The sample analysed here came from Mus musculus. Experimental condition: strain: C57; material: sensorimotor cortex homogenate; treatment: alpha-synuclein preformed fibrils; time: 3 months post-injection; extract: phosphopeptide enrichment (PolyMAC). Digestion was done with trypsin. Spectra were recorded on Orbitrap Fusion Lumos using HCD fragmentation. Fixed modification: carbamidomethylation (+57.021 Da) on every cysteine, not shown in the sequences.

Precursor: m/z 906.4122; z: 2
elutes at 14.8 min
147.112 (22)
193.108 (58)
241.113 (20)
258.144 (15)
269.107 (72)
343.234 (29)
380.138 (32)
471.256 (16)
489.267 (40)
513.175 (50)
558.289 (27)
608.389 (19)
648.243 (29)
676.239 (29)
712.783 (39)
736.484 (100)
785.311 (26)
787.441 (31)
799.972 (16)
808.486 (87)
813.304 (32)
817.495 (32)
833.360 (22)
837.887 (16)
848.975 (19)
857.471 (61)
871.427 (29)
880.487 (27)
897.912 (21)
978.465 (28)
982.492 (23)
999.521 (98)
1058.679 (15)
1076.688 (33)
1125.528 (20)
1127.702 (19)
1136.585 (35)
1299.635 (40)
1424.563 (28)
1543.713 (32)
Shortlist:
#1 HMEDYHPDRQDIQK | very strong
Bond coverage: 8 of 13; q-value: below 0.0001; Source protein: Rho guanine nucleotide exchange factor 7 (Arhgef7, Q9ES28); Species: Mus musculus
Peak labels: 999.521: y8 | 269.107: b2 | 513.175: b4 | 1299.635: y10 | 712.783: b11^2+ | 1136.585: y9 | 380.138: b3-H2O | 1543.713: y12 | 813.304: b6 | 787.441: y6 | 648.243: a5 | 676.239: b5 | 1424.563: b11 | 982.492: y8-NH3 | 147.112: y1 | 833.360: b13^2+ | 241.113: a2 | 837.887: y13^2+ | 258.144: y2-NH3